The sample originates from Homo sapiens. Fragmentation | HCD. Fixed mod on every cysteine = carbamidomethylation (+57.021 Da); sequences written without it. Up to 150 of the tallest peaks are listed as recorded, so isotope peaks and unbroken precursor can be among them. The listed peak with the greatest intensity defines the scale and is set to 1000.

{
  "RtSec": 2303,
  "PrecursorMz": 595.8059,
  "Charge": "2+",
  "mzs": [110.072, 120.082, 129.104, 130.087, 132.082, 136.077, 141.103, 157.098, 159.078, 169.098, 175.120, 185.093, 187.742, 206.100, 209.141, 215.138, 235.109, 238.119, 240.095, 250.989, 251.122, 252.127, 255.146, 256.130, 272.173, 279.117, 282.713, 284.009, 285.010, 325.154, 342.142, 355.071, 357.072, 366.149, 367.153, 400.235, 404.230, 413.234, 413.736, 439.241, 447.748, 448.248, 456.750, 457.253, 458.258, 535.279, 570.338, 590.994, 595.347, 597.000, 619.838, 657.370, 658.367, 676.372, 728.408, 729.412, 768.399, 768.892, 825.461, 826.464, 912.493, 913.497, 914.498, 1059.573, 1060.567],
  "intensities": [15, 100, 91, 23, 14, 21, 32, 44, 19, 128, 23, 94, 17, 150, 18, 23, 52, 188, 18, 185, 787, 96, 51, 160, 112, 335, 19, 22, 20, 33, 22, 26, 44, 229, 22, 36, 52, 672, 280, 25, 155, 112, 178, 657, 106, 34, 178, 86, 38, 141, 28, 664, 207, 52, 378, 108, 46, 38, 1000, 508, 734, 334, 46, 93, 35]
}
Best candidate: MFSPASIGQPR [confident, 99%]
Mods: none; Calculated mass: 1189.5914 Da; Protein's organism: Homo sapiens
Explained peaks: 175.12 is y1, 272.17 is y2, 400.24 is y3, 457.25 is y4, 570.34 is y5, 657.37 is y6, 728.41 is y7, 825.46 is y8, 413.23 is y8²⁺, 912.49 is y9, 456.75 is y9²⁺, 279.12 is b2, 366.15 is b3, 255.15 is y2-NH3, 439.24 is y4-H2O, 404.23 is y8-H2O²⁺, 447.75 is y9-H2O²⁺, 251.12 is a2, 141.10 is PA-CO internal, 157.10 is SP-CO internal, 159.08 is AS internal, 169.10 is PA internal, 185.09 is SP internal, 235.11 is FS internal, 238.12 is SPA-H2O internal, 256.13 is SPA internal, 120.08 is immonium F, 252.13 is a2 13C, 367.15 is b3 13C, 413.74 is y8²⁺ 13C, 448.25 is y9-H2O²⁺ 13C, 458.26 is y4 13C, 658.37 is y6 13C, 729.41 is y7 13C, 826.46 is y8 13C, 913.50 is y9 13C, 914.50 is y9 13C2